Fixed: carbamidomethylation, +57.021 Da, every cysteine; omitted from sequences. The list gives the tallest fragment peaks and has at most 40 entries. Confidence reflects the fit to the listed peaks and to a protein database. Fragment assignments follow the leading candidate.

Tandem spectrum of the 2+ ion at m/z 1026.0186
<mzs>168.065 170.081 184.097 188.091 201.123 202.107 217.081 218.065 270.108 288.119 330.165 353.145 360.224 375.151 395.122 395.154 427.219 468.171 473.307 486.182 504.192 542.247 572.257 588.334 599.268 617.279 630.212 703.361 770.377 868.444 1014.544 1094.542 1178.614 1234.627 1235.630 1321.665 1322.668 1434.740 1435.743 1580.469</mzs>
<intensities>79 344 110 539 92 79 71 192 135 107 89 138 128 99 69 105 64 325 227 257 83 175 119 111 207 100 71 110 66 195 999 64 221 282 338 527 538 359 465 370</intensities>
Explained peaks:
y9 1014.544
y12 M+1 1322.668
y12 1321.665
y13 M+1 1435.743
y13 1434.740
y11 M+1 1235.630
y11 1234.627
b5-H2O 486.182
y4 473.307
b6-H2O 599.268
int(PTLDD) 542.247
b3-H2O 270.108
y3 360.224
y5 588.334
y6 703.361
b3 288.119
b6 617.279
int(SATD) 375.151
int(LS) 201.123
int(TDI) 330.165
b5 504.192
b2 217.081
int(PTLD) 427.219
Peptide matches:
1) ESATDILSGYPTLDDLNVK - 90%
Molecular formula: C89H143N21O34
Calculated mass: 2050.0106 Da
Mass error: +5.9 ppm
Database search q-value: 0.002
Protein's organism: Schistosoma mansoni

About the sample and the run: Source species: Schistosoma mansoni. Sample conditions: material: esophageal fragment of adult worm; time: adult, 45 days after mouse infection. The digesting enzyme was trypsin. Instrument: Q Exactive HF.